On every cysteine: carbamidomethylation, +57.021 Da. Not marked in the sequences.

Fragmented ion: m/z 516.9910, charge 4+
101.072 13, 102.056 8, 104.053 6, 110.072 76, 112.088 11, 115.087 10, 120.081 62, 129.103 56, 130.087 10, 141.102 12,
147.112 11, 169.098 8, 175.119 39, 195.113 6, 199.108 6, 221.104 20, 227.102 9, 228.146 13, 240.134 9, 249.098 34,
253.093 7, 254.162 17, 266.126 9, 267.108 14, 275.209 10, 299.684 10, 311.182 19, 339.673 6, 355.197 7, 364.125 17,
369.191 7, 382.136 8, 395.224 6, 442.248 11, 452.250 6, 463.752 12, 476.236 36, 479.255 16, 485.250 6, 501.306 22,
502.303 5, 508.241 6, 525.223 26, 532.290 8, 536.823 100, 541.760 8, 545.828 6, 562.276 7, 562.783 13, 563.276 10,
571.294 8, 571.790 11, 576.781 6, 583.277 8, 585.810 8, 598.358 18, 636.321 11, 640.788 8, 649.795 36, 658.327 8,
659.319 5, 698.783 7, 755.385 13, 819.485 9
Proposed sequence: REREPS(ph)VDMTDAPPEKK (secure)
Chemical formula: C82H138N25O33PS | Precursor error: +0.1 ppm | Share of listed intensity explained: 33% | Backbone bonds with an ion: 8 of 16 | Order taken from the database: R1-R3, P5-D8, M9-D11, P14-E15
Ion assignments:
102.056: immonium E
104.053: immonium M
112.088: immonium R-NH3
129.103: y1-H2O+
130.087: y1-NH3+
147.112: y1+
275.209: y2+
299.684: y5++
355.197: internal PEK
364.125: internal PS(ph)V
369.191: b6-H3PO4++
442.248: b3+
452.250: internal PPEK
476.236: b8-H3PO4++
501.306: y4+
502.303: y4+ isotope
525.223: b8++
541.760: b9-H3PO4++
571.294: b4+
598.358: y5+
649.795: b11-H3PO4++
698.783: b11++

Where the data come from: The sample derives from Neurospora crassa. The sample: strain: FGSC 2489; genotype: wild type; medium: Vogel's salts, pre-grown on 2% sucrose; treatment: D-glucose; dose: 2 mM; time: 2 minute; extract: IMAC phosphopeptide enrichment. Data acquired on Q Exactive.